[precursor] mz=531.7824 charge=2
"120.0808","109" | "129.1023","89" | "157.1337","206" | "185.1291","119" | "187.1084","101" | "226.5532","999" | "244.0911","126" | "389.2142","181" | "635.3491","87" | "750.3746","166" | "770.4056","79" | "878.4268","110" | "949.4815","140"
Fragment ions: 157.1337 (a2); 389.2142 (y3); 750.3746 (y6); 949.4815 (y8); 244.0911 (int QD); 185.1291 (b2); 878.4268 (y7); 120.0808 (immonium F); 129.1023 (y1-H2O); 635.3491 (y5)
Shortlist:
  IAQDFVNQK (confident, 99%)
Mass error: -0.3 ppm
Explained intensity: 53%
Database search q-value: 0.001
Precursor neutral mass: 1061.550 Da

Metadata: Experimental condition: organism: Fervidobacterium sp; strain: DSM 21710; genome: CP126500. Protein cleavage by trypsin. Spectra were acquired on Orbitrap Exploris 480.